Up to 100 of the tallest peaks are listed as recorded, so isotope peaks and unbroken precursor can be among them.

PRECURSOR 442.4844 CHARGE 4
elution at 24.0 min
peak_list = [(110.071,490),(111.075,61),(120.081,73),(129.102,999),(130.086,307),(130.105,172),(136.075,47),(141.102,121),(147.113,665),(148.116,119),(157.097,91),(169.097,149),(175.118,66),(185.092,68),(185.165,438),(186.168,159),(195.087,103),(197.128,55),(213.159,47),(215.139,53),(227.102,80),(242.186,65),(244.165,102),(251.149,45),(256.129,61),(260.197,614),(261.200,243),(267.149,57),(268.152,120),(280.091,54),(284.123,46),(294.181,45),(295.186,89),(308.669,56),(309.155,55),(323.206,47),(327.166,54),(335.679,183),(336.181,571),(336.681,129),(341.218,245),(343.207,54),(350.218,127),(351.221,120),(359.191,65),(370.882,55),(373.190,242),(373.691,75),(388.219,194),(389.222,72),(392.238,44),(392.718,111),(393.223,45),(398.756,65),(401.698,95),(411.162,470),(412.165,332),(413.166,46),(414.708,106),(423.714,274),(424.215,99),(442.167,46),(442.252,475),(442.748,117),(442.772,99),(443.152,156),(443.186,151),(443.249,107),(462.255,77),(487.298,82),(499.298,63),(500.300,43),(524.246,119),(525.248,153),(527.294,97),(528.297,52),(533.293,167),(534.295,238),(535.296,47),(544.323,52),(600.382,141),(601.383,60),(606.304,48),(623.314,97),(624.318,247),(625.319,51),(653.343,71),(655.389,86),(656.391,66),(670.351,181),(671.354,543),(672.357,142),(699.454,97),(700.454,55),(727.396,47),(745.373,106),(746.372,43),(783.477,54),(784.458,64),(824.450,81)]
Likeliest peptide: HRPAPGETPPEEKPPK
Assignment confidence: 99%
Formula: C78H123N23O24 | Mass error: -1.5 ppm | Bonds covered: 9 of 15 | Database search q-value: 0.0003 | Precursor neutral mass: 1765.908 Da | Cleavage: one end was not made by the enzyme
Marked peaks: 110.07: immonium H | 111.08: immonium H isotope | 129.10: y1-H2O | 130.09: y1-NH3 | 130.11: y1-H2O isotope | 147.11: y1 | 148.12: y1 isotope | 244.17: y2 | 284.12: int. PGE | 308.67: b6++ | 323.21: y3-H2O | 341.22: y3 | 373.19: b7++ | 373.69: b7++ isotope | 414.71: b8-H2O++ | 423.71: b8++ | 424.22: b8++ isotope | 462.26: b4 | 653.34: y12++ | 727.40: y6 | 745.37: b7 | 746.37: b7 isotope | 824.45: y7

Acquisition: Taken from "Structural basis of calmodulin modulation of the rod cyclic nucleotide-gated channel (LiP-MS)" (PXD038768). In terms of species, the sample is from Bos taurus. Sample conditions: material: rod outer segment membranes. Proteins were subjected to digestion with trypsin. Instrument: Orbitrap Exploris 480 (fragmentation by HCD).